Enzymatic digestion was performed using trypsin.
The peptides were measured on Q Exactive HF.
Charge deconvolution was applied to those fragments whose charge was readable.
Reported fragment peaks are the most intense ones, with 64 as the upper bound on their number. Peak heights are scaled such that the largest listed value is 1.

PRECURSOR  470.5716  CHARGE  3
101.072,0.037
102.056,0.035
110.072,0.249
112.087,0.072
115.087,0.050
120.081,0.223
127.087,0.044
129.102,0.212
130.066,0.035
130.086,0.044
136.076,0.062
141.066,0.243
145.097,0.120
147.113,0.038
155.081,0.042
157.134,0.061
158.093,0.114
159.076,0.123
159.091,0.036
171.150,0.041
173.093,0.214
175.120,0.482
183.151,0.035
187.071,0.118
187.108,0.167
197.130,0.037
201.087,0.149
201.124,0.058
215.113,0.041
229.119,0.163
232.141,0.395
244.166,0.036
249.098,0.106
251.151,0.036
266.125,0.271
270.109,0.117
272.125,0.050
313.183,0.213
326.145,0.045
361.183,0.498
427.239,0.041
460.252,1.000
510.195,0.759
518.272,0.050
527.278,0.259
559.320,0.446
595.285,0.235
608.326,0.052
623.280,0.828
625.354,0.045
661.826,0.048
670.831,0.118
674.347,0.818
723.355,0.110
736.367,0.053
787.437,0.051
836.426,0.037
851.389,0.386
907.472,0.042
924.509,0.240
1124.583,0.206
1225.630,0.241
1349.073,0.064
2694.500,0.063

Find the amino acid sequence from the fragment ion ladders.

For the precursor at m/z 470.5716 in charge state 3+, the neutral mass is 1408.693 Da.

In the y series, reading runs from the C-terminus and begins at water plus a proton (19.018):
y1 175.120: +156.102 = R
y2 232.141: +57.021 = G
y3 361.183: +129.042 = E
y4 460.252: +99.069 = V
y5 559.320: +99.068 = V
y6 674.347: +115.027 = D
y7 787.437: +113.090 = L/I
Mass difference, last y ion to MH+: 622.26 = an unread stretch

In the b series, reading runs from the N-terminus and begins at a proton (1.007):
b2 266.125: +265.118 = a gap that fits H + Q (order open)
b4 510.195: +244.070 = a gap that fits D + E, or M(+15.99) + P (order open)
b5 623.280: +113.085 = L/I
b6 736.367: +113.087 = L/I
b7 851.389: +115.022 = D

Together the steps give [265.118][244.070]LLDVVEGR, with each open stretch written as its mass. L stands for leucine or isoleucine, which have the same mass.

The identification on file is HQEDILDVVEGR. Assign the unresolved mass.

265.118: HQ, 265.117 by calculation
244.070: ED, 244.070 by calculation
Calculated mass 1408.695 Da; observed 1408.693 Da.

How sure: 0.99
Assigned peaks:
175.120	y1
232.141	y2
361.183	y3
460.252	y4
559.320	y5
674.347	y6
787.437	y7
266.125	b2
510.195	b4
623.280	b5
736.367	b6
851.389	b7
158.093	y1-17
215.113	y2-17
249.098	b2-17
595.285	a5
159.076	internal EG-28
187.071	internal EG
201.124	internal DI-28
229.119	internal DI
101.072	immonium Q
102.056	immonium E
110.072	immonium H
112.087	immonium R-17